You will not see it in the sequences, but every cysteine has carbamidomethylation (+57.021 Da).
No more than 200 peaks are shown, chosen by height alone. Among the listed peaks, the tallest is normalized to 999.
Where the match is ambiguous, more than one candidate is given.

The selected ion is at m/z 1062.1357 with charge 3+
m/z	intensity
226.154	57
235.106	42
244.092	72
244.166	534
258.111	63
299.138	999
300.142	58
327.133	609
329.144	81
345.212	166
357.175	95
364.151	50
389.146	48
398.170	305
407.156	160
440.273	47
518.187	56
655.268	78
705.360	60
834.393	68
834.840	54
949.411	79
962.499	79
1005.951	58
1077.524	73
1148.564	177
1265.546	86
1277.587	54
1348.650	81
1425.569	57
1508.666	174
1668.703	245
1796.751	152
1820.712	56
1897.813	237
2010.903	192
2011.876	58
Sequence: YYAEQYNEILTQCCAEADKESCLTPK, 0.99
Elemental formula: C135H206N34O49S3; Theoretical neutral mass: 3183.3835 Da; Mass error: +0.6 ppm; Intensity explained: 94%; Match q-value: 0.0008; Termini: one end was not made by the enzyme
Peak annotations: 299.14 is a2 | 327.13 is b2 | 244.17 is y2 | 398.17 is b3 | 1668.70 is y14 | 1897.81 is y16 | 2010.90 is y17 | 1148.56 is y10 | 1508.67 is y13 | 345.21 is y3 | 407.16 is internal YNE | 1796.75 is y15 | 357.18 is internal NEI | 1265.55 is y21^2 | 329.14 is internal AEQ | 1348.65 is y12 | 962.50 is y8 | 949.41 is y16^2 | 655.27 is b5 | 1077.52 is y9 | 244.09 is internal NE | 834.39 is y7 | 705.36 is y6 | 300.14 is a2 iso1 | 1005.95 is y17^2 | 226.15 is y2-H2O | 834.84 is y14^2 | 1277.59 is y11 | 364.15 is internal YAE | 389.15 is internal YNE-H2O | 235.11 is internal YA

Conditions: Protease: trypsin. These spectra were measured on Q Exactive Plus.